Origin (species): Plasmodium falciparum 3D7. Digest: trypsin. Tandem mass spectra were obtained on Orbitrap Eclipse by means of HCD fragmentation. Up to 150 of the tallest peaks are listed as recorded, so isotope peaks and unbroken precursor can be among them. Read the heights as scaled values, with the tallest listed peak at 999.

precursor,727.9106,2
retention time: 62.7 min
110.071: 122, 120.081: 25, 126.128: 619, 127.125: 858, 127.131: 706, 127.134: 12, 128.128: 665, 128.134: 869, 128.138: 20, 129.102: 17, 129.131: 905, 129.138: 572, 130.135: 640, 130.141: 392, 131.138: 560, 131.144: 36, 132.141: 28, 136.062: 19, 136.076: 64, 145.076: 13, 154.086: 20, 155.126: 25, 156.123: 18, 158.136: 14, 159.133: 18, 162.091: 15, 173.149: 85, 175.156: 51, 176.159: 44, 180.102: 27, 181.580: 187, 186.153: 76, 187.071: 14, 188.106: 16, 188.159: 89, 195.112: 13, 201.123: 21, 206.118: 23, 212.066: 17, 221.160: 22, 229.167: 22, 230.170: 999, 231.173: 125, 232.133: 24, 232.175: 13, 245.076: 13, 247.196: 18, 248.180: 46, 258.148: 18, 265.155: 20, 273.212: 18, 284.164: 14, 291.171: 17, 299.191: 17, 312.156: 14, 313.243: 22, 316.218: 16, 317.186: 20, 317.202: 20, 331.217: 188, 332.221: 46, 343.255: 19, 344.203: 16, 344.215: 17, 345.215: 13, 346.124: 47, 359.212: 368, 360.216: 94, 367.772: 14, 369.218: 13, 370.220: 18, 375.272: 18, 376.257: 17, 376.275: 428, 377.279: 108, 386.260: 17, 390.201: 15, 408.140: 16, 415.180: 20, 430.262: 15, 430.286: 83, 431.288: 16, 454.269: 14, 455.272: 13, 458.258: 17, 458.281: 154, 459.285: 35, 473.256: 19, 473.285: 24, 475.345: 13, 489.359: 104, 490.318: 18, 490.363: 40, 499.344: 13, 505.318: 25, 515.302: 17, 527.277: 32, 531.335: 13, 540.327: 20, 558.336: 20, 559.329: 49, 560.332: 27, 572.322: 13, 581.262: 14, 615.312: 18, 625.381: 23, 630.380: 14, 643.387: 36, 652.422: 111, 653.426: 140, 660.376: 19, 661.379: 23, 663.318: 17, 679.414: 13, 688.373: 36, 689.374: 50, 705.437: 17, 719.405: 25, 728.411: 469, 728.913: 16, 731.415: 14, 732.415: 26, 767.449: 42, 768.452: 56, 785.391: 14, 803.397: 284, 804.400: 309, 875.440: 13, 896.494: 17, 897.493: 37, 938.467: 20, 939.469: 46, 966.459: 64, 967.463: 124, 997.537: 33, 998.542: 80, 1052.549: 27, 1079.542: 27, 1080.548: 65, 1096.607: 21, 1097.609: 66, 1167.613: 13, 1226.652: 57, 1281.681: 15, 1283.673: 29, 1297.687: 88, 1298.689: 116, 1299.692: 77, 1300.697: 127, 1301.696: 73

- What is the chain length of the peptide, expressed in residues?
  It contains 8 residues.

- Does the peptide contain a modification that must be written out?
  Yes, a TMT 6/10/11-plex tag on the N-terminus and a TMT 6/10/11-plex tag on K8.

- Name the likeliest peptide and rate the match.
  (tmt)-EVTEDYIK(tmt)
Est. probability: 99%

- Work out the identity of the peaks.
  126.128 reporter
127.125 reporter
127.131 reporter
127.134 reporter
128.128 reporter
128.134 reporter
128.138 reporter
129.131 reporter
129.138 reporter
130.135 reporter
130.141 reporter
131.138 reporter
131.144 reporter
132.141 reporter isotope
136.076 immonium Y
230.170 tag ion
231.173 tag ion isotope
232.175 tag ion 2nd isotope
331.217 a1
332.221 a1 isotope
346.124 TED internal
359.212 b1
360.216 b1 isotope
376.275 y1
377.279 y1 isotope
408.140 EDY internal
430.286 a2
431.288 a2 isotope
458.281 b2
459.285 b2 isotope
489.359 y2
490.363 y2 isotope
531.335 a3
559.329 b3
560.332 b3 isotope
652.422 y3
660.376 a4
688.373 b4
767.449 y4
785.391 b5-H2O
803.397 b5
896.494 y5
938.467 a6
966.459 b6
997.537 y6
1079.542 b7
1096.607 y7

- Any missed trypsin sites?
  Zero missed sites.